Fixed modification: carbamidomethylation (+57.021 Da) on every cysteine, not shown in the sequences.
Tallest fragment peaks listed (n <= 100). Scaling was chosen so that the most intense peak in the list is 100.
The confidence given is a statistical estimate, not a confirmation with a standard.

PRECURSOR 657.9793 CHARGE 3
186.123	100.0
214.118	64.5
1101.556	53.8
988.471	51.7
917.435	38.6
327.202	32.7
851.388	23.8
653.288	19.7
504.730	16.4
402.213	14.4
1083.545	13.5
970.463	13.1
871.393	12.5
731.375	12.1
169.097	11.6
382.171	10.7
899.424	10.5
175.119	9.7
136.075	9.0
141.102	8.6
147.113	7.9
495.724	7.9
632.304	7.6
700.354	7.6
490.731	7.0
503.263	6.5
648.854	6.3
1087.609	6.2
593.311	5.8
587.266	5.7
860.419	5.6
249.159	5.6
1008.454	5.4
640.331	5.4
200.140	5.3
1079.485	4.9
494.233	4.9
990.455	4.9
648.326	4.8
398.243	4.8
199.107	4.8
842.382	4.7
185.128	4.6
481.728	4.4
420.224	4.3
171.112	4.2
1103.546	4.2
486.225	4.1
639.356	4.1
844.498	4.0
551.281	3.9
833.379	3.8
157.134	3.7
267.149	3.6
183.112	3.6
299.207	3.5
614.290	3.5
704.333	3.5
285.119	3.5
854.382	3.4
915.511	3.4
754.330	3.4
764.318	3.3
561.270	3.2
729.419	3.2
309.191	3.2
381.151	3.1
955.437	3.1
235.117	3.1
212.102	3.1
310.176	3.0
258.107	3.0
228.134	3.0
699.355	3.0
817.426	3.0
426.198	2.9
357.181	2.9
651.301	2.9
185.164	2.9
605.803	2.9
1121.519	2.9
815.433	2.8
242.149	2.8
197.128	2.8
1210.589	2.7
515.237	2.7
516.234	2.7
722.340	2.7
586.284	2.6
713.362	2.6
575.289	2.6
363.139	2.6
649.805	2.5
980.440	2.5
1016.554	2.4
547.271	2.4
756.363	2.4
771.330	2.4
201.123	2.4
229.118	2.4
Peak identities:
  285.12 y2 +HE
  382.17 y3 +P
  653.29 y6 +PSS
  754.33 y7 +T
  851.39 y8 +P
  426.20 y8^2
  381.15 b4
  494.23 b5 +I
  756.36 b7 +VY
  871.39 b8 +D
  1008.45 b9 +H
  504.73 b9^2
  561.27 b10^2 +L
  833.38 y8-H2O
  363.14 b4-H2O
  575.29 b6-H2O
  495.72 b9-H2O^2
  136.08 Y immonium
Candidate peptides: {"EGGHIVYDHLPTPSSPHE": "99%"}
Modifications: none
Theoretical neutral mass: 1970.9123 Da
Mass error: +1.9 ppm
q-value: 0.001
Species: Mus musculus
Measured neutral mass: 1970.916 Da
Cleavage: one end was not made by the enzyme
Order not shown by the fragments: E1-H4, V6-Y7, P13-S15, H17-E18

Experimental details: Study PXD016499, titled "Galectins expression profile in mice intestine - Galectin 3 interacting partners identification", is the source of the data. The sample was sourced from Mus musculus. Sample conditions: strain: C57BL/6; material: jejunum enterocytes. The peptides come from proteins digested with trypsin. MS/MS fragmentation: HCD.